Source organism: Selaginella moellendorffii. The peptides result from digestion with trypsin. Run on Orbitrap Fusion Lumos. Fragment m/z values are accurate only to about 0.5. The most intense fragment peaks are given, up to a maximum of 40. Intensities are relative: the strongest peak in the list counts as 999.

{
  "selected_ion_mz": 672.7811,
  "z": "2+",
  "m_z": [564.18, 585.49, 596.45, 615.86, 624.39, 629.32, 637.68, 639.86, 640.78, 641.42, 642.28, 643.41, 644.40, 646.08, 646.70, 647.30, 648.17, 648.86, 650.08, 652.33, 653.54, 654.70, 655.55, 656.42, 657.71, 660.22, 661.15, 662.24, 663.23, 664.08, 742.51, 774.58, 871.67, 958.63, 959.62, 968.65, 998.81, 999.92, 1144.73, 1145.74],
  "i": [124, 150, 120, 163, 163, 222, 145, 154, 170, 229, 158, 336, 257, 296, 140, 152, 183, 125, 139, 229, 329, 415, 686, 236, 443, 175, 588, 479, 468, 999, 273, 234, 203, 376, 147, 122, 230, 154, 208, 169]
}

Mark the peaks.
y5: 655.55
y6: 742.51
y7: 871.67
y8: 958.63
y10: 1144.73
y11++: 637.68
b9: 968.65
b6-H2O: 585.49
parent-H2O++: 664.08
y5 13C: 656.42
y8 13C: 959.62
y10 13C: 1145.74

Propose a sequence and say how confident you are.
AEGESESDYTTR, probability 99%

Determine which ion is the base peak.
At m/z 664.08: parent-H2O++, corresponding to the whole peptide after loss of water.

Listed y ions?
y5, y6, y7, y8, y10 and y11.

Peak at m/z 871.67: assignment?
Identity of m/z 871.67: y7 - the last 7 residues (ESDYTTR), charge 1+.

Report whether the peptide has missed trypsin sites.
Missed sites: 0.